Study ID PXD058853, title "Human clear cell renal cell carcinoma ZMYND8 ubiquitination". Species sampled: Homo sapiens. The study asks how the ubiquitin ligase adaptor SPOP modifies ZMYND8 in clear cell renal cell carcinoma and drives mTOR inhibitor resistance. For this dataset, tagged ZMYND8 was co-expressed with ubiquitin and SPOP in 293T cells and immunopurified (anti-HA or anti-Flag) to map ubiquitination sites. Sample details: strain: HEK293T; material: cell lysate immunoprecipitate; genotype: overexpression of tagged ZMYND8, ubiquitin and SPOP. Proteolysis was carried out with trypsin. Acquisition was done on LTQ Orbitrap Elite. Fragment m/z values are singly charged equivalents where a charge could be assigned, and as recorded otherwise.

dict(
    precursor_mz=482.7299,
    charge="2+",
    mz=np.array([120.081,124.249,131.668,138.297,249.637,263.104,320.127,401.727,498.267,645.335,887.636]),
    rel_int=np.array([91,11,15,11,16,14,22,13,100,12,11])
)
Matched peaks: 120.081 = imm. F, 249.637 = y4++, 263.104 = internal-DF, 320.127 = b3, 498.267 = y4, 645.335 = y5
Proposed peptides: {"GDFFPPER": "uncertain"}